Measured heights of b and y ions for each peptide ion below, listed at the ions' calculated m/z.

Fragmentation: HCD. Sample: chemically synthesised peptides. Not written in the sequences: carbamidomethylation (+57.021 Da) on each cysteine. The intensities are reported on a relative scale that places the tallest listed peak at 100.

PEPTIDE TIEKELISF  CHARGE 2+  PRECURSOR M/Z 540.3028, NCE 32
- (166.086, 95%) "y1"
- (215.139, 28%) "b2"
- (253.118, 100%) "y2"
- (344.182, 6%) "b3"
- (357.705, 2%) "b6++"
- (472.277, 10%) "b4"
- (601.319, 22%) "b5"
- (714.403, 49%) "b6"
- (736.424, 8%) "y6"
- (827.487, 20%) "b7"
- (865.467, 39%) "y7"
- (914.519, 7%) "b8"

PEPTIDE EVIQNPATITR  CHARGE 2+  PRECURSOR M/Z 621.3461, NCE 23
- (175.119, 4%) "y1"
- (229.118, 34%) "b2"
- (276.167, 13%) "y2"
- (329.698, 2%) "y6++"
- (342.202, 14%) "b3"
- (386.719, 2%) "y7++"
- (389.251, 9%) "y3"
- (450.749, 20%) "y8++"
- (470.261, 11%) "b4"
- (490.298, 10%) "y4"
- (507.291, 46%) "y9++"
- (556.825, 2%) "y10++"
- (561.336, 4%) "y5"
- (584.304, 17%) "b5"
- (658.388, 100%) "y6"
- (752.394, 1%) "b7"
- (772.431, 62%) "y7"
- (853.441, 1%) "b8"
- (900.490, 43%) "y8"
- (1013.574, 18%) "y9"

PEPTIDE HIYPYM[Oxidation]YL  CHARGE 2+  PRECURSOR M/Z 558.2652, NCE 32
- (132.102, 12%) "y1"
- (251.150, 25%) "b2"
- (256.137, 8%) "b4++"
- (295.165, 46%) "y2"
- (337.668, 4%) "b5++"
- (411.186, 12%) "b6++"
- (414.214, 54%) "b3"
- (442.201, 4%) "y3"
- (511.266, 20%) "b4"
- (674.330, 100%) "b5"
- (821.365, 41%) "b6"
- (984.428, 7%) "b7"

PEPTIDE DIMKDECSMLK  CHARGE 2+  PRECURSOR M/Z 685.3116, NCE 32
- (147.113, 33%) "y1"
- (229.118, 52%) "b2"
- (260.197, 21%) "y2"
- (360.159, 6%) "b3"
- (391.237, 7%) "y3"
- (478.269, 8%) "y4"
- (505.736, 39%) "y8++"
- (571.256, 66%) "y9++"
- (603.281, 9%) "b5"
- (627.798, 19%) "y10++"
- (638.300, 14%) "y5"
- (767.343, 23%) "y6"
- (882.370, 100%) "y7"
- (892.354, 2%) "b7"
- (1010.465, 66%) "y8"
- (1110.426, 11%) "b9"
- (1141.505, 47%) "y9"

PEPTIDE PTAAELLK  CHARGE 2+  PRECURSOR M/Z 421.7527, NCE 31
- (147.113, 33%) "y1"
- (199.108, 23%) "b2"
- (260.197, 29%) "y2"
- (270.145, 9%) "b3"
- (341.182, 9%) "b4"
- (373.281, 20%) "y3"
- (470.225, 24%) "b5"
- (502.324, 10%) "y4"
- (573.361, 23%) "y5"
- (583.309, 16%) "b6"
- (644.398, 65%) "y6"
- (745.445, 100%) "y7"